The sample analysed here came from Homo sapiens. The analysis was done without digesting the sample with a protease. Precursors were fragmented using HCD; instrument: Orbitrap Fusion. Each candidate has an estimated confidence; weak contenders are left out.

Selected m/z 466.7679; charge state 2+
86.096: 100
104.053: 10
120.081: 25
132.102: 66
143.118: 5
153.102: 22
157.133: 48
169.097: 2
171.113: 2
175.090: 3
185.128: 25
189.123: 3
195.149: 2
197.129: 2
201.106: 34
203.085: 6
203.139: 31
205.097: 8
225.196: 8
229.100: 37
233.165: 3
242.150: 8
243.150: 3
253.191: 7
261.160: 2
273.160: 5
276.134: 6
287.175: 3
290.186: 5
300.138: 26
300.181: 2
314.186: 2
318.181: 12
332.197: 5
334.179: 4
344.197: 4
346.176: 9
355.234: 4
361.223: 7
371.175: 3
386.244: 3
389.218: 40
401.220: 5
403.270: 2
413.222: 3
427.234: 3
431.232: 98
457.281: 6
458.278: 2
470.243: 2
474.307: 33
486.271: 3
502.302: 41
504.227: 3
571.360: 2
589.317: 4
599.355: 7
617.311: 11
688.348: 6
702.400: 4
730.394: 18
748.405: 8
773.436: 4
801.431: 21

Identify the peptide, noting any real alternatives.
ALFGIPMAL, near certain

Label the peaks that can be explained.
  86.096 imm(L/I)
  104.053 imm(M)
  120.081 imm(F)
  132.102 y1+
  143.118 int GI-CO
  157.133 a2+
  171.113 int GI
  175.090 int MA-CO
  185.128 b2+
  201.106 int PM-CO
  203.085 int MA
  203.139 y2+
  205.097 int FG
  229.100 int PM
  233.165 int LF-CO
  261.160 int LF
  300.138 int PMA
  314.186 b3-H2O+
  318.181 int LFG
  332.197 b3+
  334.179 y3+
  361.223 a4+
  389.218 b4+
  413.222 y4-H2O+
  431.232 y4+
  474.307 a5+
  502.302 b5+
  571.360 a6+
  599.355 b6+
  702.400 a7+
  730.394 b7+
  748.405 y7+
  773.436 a8+
  801.431 b8+

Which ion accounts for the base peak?
Assignment for m/z 86.096: imm(L/I), i.e. the immonium ion of leucine or isoleucine.